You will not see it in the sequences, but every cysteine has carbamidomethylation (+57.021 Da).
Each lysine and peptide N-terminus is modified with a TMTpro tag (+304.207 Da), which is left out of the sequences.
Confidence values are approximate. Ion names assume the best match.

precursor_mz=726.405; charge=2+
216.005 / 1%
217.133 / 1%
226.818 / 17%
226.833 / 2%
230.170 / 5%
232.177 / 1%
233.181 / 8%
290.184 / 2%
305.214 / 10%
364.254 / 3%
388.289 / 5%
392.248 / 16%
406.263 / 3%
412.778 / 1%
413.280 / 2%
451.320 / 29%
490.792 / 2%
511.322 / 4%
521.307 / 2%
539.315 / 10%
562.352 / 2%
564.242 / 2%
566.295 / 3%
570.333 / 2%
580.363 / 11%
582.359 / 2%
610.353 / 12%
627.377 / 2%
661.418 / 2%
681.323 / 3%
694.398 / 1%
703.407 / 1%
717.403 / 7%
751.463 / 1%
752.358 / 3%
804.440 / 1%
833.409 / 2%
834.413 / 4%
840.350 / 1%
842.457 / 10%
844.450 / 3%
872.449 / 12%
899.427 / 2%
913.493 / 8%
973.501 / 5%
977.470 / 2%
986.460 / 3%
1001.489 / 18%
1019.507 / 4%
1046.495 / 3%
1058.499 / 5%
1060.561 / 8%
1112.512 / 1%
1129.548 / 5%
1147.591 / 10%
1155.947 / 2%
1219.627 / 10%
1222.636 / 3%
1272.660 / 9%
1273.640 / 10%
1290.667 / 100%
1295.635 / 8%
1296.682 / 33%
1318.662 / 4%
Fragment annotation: 451.320: y(1); 580.363: y(2); 842.457: y(4); 913.493: y(5); 1060.561: y(6); 392.248: b(1); 539.315: b(2); 610.353: b(3); 872.449: b(5); 1001.489: b(6); 562.352: y(2)-H2O; 521.307: b(2)-H2O; 364.254: a(1); 511.322: a(2); 582.359: a(3); 844.450: a(5); 973.501: a(6); 717.403: p-H2O++; 305.214: cleaved tag
Hits:
1. SFADFEK - 98%
PTMs: only the fixed ones; Molecular formula: C55[13C]14H104N10[15N]4O19; Cleavages seen: 5 of 6; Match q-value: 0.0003; Protein's organism: Bdellovibrio bacteriovorus; Neutral mass: 1450.795 Da; Residues the ladder does not order: D4-F5

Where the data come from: The biological source of the sample is Bdellovibrio bacteriovorus HD100. The sample: strain: HD100 and K-12 MG1655; material: cell pellet; genotype: wild type; medium: Ca/HEPES buffer. Protein cleavage by trypsin. The measurements were made on Orbitrap Fusion Lumos.